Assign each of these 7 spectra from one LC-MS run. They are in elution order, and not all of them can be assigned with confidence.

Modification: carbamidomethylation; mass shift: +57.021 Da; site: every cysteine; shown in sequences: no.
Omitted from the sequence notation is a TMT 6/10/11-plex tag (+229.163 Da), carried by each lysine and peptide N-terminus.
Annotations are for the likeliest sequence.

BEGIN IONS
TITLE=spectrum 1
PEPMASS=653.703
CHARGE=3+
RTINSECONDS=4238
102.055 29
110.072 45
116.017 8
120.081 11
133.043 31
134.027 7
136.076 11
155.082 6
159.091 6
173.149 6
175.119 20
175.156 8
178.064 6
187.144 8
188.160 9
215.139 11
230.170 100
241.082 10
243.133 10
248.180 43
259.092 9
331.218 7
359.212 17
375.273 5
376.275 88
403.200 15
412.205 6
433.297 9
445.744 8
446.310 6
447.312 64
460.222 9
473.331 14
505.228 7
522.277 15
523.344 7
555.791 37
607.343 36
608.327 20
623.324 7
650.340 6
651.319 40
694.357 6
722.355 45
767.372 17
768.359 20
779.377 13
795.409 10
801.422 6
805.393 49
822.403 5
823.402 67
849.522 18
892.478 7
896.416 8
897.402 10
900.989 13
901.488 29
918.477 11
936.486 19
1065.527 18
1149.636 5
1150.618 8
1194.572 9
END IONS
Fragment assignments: 376.275 -> y1; 523.344 -> y2; 555.791 -> y7 2+; 849.522 -> b3; 102.055 -> imm E; 110.072 -> imm H; 120.081 -> imm F; 230.170 -> tag ion
Peptide call: FKDLGEEHFK + a sodium ion in place of a proton (+21.982 Da) (site open) (prob. 25%)

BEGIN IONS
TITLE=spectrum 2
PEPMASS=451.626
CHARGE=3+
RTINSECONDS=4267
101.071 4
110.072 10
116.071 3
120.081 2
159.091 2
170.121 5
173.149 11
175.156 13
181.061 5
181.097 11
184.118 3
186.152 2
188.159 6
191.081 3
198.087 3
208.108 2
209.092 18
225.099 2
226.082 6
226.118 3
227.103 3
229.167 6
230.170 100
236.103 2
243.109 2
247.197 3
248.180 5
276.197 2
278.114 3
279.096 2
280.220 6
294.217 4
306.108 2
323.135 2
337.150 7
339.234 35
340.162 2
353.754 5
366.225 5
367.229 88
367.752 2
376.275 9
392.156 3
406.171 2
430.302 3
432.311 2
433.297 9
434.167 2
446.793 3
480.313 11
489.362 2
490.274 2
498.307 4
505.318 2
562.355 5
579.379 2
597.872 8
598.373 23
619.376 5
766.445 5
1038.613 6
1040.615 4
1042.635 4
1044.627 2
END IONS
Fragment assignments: 376.275 -> y1; 367.229 -> b1; 184.118 -> b1 2+; 480.313 -> b2; 339.234 -> a1; 110.072 -> imm H; 230.170 -> tag ion
Peptide call: HLPELRK at M+2 (prob. 35%)

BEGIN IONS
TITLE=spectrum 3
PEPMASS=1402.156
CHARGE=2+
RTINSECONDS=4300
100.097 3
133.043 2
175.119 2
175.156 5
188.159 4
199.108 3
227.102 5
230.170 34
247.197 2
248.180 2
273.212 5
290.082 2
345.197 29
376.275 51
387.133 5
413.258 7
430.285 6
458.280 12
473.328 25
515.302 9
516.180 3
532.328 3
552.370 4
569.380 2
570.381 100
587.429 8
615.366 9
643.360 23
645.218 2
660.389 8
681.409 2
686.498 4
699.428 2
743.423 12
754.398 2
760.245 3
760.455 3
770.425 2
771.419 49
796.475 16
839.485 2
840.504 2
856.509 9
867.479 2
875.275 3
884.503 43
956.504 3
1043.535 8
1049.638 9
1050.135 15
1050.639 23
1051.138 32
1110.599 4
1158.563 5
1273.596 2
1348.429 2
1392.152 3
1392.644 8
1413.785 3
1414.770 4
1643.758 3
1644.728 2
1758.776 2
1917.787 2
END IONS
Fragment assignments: 376.275 -> y1; 473.328 -> y2; 570.381 -> y3; 699.428 -> y4; 796.475 -> y5; 956.504 -> y6; 1043.535 -> y7; 1158.563 -> y8; 1273.596 -> y9; 1917.787 -> y14; 345.197 -> b1; 458.280 -> b2; 515.302 -> b3; 643.360 -> b4; 771.419 -> b5; 884.503 -> b6; 1110.599 -> b8; 1758.776 -> b13; 552.370 -> y3-H2O; 681.409 -> y4-H2O; 754.398 -> b5-NH3; 867.479 -> b6-NH3; 430.285 -> a2; 615.366 -> a4; 743.423 -> a5; 856.509 -> a6; 1392.152 -> precursor-H2O 2+; 1392.644 -> precursor-NH3 2+; 199.108 -> int(PE-CO); 227.102 -> int(PE); 290.082 -> int(EC); 387.133 -> int(PEC); 645.218 -> int(PECEE); 760.245 -> int(PECEED); 133.043 -> imm C(cam); 230.170 -> tag ion
Peptide call: DIGQQLPECEEDDSCPEPPK at M+2 (prob. 99%)

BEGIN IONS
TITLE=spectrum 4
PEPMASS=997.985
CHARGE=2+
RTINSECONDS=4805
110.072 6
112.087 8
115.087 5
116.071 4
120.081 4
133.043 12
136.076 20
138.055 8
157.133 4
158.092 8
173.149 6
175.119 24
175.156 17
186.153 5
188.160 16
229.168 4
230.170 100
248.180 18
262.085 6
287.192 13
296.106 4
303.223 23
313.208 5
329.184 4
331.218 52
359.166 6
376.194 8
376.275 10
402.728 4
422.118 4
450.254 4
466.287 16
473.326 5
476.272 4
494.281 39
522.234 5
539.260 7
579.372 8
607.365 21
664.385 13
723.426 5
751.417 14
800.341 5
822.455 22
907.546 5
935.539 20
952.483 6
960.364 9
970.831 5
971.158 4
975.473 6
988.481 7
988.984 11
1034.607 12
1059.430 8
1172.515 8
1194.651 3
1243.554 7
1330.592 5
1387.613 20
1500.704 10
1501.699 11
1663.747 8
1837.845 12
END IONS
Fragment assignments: 175.119 -> y1; 376.194 -> y4; 539.260 -> y5; 800.341 -> y7; 960.364 -> y8; 1059.430 -> y9; 1172.515 -> y10; 1243.554 -> y11; 1330.592 -> y12; 1387.613 -> y13; 1500.704 -> y14; 1663.747 -> y15; 331.218 -> b1; 494.281 -> b2; 607.365 -> b3; 664.385 -> b4; 751.417 -> b5; 822.455 -> b6; 935.539 -> b7; 1034.607 -> b8; 158.092 -> y1-NH3; 359.166 -> y4-NH3; 522.234 -> y5-NH3; 476.272 -> b2-H2O; 303.223 -> a1; 466.287 -> a2; 579.372 -> a3; 723.426 -> a5; 907.546 -> a7; 988.481 -> precursor-H2O 2+; 262.085 -> int(CT); 329.184 -> int(LGSA); 422.118 -> int(CTC); 112.087 -> imm R-NH3; 133.043 -> imm C(cam); 136.076 -> imm Y; 230.170 -> tag ion; 988.984 -> precursor-H2O 2+ isotope; 1501.699 -> y14 isotope
Peptide call: TYLGSALVCTCYGGSR at M+1 (prob. 99%)

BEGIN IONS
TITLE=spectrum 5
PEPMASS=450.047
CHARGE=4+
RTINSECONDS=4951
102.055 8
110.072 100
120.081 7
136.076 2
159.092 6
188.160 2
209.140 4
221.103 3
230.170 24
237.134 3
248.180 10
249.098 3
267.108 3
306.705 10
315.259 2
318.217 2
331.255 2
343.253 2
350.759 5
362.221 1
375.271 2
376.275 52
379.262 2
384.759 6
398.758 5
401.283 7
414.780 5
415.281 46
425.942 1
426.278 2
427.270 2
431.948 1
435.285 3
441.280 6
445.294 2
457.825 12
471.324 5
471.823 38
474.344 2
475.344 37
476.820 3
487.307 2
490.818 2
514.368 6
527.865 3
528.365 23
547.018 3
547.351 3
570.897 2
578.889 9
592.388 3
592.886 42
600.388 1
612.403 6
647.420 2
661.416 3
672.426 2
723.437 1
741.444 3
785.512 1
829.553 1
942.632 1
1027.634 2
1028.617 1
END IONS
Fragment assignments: 376.275 -> y1; 475.344 -> y2; 612.403 -> y3; 306.705 -> y3 2+; 741.444 -> y4; 343.253 -> b1; 350.759 -> b2 2+; 829.553 -> b3; 415.281 -> b3 2+; 942.632 -> b4; 471.823 -> b4 2+; 528.365 -> b5 2+; 592.886 -> b6 2+; 661.416 -> b7 2+; 441.280 -> b7 3+; 723.437 -> y4-H2O; 362.221 -> y4-H2O 2+; 315.259 -> a1; 445.294 -> precursor-H2O 4+; 209.140 -> int(HV-CO); 237.134 -> int(HV); 249.098 -> int(EH-H2O); 267.108 -> int(EH); 487.307 -> int(KE); 600.388 -> int(KEI); 102.055 -> imm E; 110.072 -> imm H; 230.170 -> tag ion
Peptide call: IKEIIEHVK at M+1 (prob. 99%)

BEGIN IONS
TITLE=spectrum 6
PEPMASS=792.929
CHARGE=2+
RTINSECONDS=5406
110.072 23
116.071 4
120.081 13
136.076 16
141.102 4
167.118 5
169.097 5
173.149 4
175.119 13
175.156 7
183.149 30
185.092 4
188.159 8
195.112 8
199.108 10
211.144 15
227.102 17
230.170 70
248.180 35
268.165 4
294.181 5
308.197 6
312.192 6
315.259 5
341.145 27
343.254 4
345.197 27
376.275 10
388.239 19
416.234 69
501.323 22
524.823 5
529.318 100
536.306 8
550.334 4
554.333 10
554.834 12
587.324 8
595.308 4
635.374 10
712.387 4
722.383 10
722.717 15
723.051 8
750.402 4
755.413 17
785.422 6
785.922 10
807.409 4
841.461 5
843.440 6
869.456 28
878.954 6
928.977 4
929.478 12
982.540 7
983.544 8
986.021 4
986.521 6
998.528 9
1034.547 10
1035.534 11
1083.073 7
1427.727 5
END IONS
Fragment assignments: 175.119 -> y1; 550.334 -> y4; 998.528 -> y8; 343.254 -> b1; 587.324 -> b3; 807.409 -> b5; 315.259 -> a1; 136.076 -> imm Y; 230.170 -> tag ion
Peptide call: IEN(deam)GYVEYLVR (prob. 50%)

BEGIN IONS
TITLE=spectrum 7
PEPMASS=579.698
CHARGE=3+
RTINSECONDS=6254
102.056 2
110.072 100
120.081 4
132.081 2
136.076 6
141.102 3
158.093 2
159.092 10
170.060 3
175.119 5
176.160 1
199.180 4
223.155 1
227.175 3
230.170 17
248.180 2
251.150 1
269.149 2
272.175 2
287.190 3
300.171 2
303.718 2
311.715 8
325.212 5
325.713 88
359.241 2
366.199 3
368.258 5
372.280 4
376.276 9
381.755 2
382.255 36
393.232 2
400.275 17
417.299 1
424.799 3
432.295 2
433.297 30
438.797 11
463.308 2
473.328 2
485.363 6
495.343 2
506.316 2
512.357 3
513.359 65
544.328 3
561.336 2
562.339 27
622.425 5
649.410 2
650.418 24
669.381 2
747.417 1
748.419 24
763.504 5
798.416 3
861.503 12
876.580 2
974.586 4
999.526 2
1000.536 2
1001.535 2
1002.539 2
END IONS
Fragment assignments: 376.276 -> y1; 433.297 -> y2; 562.339 -> y3; 748.419 -> y4; 861.503 -> y5; 974.586 -> y6; 287.190 -> b1; 400.275 -> b2; 513.359 -> b3; 650.418 -> b4; 325.713 -> b4 2+; 763.504 -> b5; 382.255 -> b5 2+; 876.580 -> b6; 438.797 -> b6 2+; 495.343 -> b7 2+; 544.328 -> y3-H2O; 366.199 -> y4-NH3 2+; 372.280 -> a2; 485.363 -> a3; 622.425 -> a4; 199.180 -> int(LL-CO); 223.155 -> int(LH-CO); 227.175 -> int(LL); 251.150 -> int(LH); 272.175 -> int(LW-CO); 300.171 -> int(LW); 102.056 -> imm E; 110.072 -> imm H; 159.092 -> imm W; 230.170 -> tag ion
Peptide call: GLLHLLLWEGK (prob. 99%)
Cleavage: one end was not made by the enzyme

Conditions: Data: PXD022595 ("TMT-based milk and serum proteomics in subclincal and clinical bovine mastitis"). This one is from Bos taurus. Peptides were generated by digestion with trypsin. Spectra were acquired on Q Exactive.